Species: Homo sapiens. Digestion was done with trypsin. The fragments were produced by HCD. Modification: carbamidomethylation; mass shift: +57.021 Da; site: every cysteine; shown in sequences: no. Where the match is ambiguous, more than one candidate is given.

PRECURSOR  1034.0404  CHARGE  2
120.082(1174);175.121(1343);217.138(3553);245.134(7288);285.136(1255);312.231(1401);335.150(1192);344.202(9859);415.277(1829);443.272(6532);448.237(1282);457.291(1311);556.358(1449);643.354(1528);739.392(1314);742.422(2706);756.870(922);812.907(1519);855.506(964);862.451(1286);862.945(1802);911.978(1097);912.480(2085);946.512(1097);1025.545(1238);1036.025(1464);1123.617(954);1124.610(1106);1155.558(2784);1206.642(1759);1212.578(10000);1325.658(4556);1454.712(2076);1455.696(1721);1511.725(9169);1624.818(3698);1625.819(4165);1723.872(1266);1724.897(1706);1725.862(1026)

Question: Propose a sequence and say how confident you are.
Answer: MIVVLGEIGGTEEYKICR
Posterior probability: 99%

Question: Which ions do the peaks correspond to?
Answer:
* 175.121 = y1+
* 335.150 = y2+
* 448.237 = y3+
* 739.392 = y5+
* 1155.558 = y9+
* 1212.578 = y10+
* 1325.658 = y11+
* 1454.712 = y12+
* 1511.725 = y13+
* 1624.818 = y14+
* 812.907 = y14++
* 1723.872 = y15+
* 862.451 = y15++
* 911.978 = y16++
* 245.134 = b2+
* 344.202 = b3+
* 443.272 = b4+
* 556.358 = b5+
* 742.422 = b7+
* 855.506 = b8+
* 217.138 = a2+
* 415.277 = a4+
* 312.231 = int IVV
* 862.945 = y15++ iso1
* 912.480 = y16++ iso1
* 1625.819 = y14+ iso1

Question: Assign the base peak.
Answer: m/z 1212.578 = y10+; the last 10 residues (GGTEEYKICR), charge 1+.

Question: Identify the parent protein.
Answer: ATP-citrate synthase (ACLY, P53396), residues 712 to 729.

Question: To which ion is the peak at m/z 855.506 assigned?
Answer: That peak, m/z 855.506, is b8+: the first 8 residues (MIVVLGEI), charge 1+.

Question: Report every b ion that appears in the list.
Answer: b2, b3, b4, b5, b7 and b8.